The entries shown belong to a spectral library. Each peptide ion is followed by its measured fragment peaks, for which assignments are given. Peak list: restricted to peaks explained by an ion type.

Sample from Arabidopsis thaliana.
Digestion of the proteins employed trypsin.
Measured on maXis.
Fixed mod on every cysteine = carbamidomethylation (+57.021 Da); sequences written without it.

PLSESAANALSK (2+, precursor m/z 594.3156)
    234.1445 = 26 <y2>
    280.1662 = 21 <b3-H2O>
    298.1711 = 28 <b3>
    409.2098 = 19 <b4-H2O>
    418.2703 = 16 <y4>
    532.3097 = 28 <y5>
    537.2781 = 29 <y11-NH3++>
    674.3704 = 22 <y7>
    761.4133 = 50 <y8>
    890.4584 = 16 <y9>
    977.4880 = 100 <y10>
How sure: near certain, 99%

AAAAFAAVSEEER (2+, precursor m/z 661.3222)
    214.1161 = 27 <b3>
    304.1626 = 17 <y2>
    404.2254 = 18 <a5>
    432.2247 = 19 <b5>
    649.2802 = 41 <y5>
    673.3591 = 13 <b8>
    748.3436 = 32 <y6>
    819.3793 = 68 <y7>
    871.4317 = 15 <b10-H2O>
    890.4205 = 100 <y8>
    1018.4932 = 17 <b11>
    1019.4871 = 22 <y9-H2O>
    1037.4880 = 16 <y9>
    1108.5297 = 17 <y10>
How sure: near certain, 99%